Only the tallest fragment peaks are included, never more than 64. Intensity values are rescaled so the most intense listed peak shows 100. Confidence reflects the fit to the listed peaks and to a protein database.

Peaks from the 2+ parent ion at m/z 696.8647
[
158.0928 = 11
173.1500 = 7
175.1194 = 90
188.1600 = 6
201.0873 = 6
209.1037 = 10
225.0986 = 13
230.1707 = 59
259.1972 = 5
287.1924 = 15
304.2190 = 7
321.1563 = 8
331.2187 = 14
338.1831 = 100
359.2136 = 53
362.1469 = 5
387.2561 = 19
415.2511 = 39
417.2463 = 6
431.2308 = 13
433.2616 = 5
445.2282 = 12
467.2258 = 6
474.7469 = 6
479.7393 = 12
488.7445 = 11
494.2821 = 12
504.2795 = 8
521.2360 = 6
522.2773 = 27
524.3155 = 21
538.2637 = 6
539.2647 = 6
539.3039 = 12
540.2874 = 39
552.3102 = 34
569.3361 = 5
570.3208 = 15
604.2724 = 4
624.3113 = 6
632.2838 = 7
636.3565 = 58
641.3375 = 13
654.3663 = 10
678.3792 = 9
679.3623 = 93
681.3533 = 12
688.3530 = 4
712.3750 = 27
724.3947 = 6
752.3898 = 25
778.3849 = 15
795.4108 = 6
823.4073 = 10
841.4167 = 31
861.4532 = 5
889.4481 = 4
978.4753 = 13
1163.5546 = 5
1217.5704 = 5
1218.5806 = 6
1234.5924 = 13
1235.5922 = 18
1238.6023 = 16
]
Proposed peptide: (+229.16)-GQHQ(+0.98)AHSLER
Assignment confidence: 99%
Modifications: a TMT 6/10/11-plex tag on the N-terminus and deamidation on Q4; Chemical formula: C55[13C]4H94N19[15N]O19; Backbone bonds with an ion: 8 of 9; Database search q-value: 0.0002; Source protein: Myelin proteolipid protein (Plp1, P60202); Position in protein: 128-137; Measured neutral mass: 1391.715 Da
Assignments:
m/z 158.0928: y1-NH3
m/z 175.1194: y1
m/z 230.1707: cleaved tag
m/z 259.1972: a1
m/z 287.1924: b1
m/z 338.1831: internal HSL
m/z 387.2561: a2
m/z 415.2511: b2
m/z 417.2463: y3
m/z 445.2282: b6^2+
m/z 467.2258: internal HSLE
m/z 479.7393: b7-H2O^2+
m/z 488.7445: b7^2+
m/z 504.2795: y4
m/z 524.3155: a3
m/z 552.3102: b3
m/z 624.3113: y5-NH3
m/z 641.3375: y5
m/z 681.3533: b4
m/z 688.3530: precursor-NH3^2+
m/z 712.3750: y6
m/z 724.3947: a5
m/z 752.3898: b5
m/z 823.4073: y7-H2O
m/z 841.4167: y7
m/z 861.4532: a6
m/z 889.4481: b6
m/z 978.4753: y8

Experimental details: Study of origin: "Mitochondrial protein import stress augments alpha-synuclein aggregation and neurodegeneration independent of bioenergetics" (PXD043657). The sample material stems from Mus musculus. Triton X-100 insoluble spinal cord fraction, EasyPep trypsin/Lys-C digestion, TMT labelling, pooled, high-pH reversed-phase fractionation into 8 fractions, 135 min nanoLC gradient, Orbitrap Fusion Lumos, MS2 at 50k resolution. Conditions of this sample: material: spinal cord, Triton X-100 insoluble fraction; extract: 0.5% Triton X-100 insoluble fraction. Digested with trypsin. MS/MS acquired on Orbitrap Fusion Lumos.